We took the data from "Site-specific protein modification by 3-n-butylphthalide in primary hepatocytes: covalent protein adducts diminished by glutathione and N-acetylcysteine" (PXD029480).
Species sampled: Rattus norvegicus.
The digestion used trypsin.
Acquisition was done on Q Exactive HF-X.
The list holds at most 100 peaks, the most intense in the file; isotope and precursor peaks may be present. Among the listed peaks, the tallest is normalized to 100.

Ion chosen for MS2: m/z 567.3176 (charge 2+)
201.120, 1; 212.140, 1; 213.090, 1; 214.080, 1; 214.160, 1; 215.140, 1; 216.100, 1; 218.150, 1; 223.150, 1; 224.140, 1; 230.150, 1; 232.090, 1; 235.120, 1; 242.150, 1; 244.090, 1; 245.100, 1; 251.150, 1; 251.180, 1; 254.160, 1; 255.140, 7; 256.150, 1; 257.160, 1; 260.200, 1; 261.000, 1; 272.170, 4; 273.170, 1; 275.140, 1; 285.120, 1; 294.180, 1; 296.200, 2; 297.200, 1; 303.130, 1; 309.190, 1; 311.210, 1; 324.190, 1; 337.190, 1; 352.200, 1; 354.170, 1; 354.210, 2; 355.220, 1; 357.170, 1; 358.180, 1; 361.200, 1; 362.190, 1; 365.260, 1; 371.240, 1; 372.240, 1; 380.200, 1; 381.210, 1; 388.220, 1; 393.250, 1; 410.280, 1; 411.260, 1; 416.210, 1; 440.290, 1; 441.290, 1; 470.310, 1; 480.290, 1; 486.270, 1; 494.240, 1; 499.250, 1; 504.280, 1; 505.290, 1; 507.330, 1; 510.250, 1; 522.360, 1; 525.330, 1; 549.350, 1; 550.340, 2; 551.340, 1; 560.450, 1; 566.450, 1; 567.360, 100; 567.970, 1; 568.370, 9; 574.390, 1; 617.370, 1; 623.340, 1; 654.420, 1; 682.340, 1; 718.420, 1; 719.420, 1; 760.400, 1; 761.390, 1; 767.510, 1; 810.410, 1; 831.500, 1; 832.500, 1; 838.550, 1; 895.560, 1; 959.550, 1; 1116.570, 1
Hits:
* SSGALTLPM[+15.9949]LK - 0.80
* SSGALTLP[+15.9949]MLK - 0.05
These differ only in where the modification sits.
Protein: Epiplakin 1 (Eppk1, A0A8I6AHY5); Organism: Rattus norvegicus; Neutral mass: 1132.621 Da
Fragment annotation (first sequence): 504.28 -> y4, 440.29 -> y4-CH4SO, 214.08 -> b3-H2O, 232.09 -> b3, 718.42 -> y6, 654.42 -> y6-CH4SO, 617.37 -> y5, 831.50 -> y7, 303.13 -> b4, 285.12 -> b4-H2O, 719.42 -> y6+i, 260.20 -> y2, 895.56 -> y9-CH4SO, 441.29 -> y4-CH4SO+i, 959.55 -> y9, 480.29 -> y9(2+), 388.22 -> a5, 309.19 -> y5(2+), 416.21 -> b5, 832.50 -> y7+i, 499.25 -> b6-H2O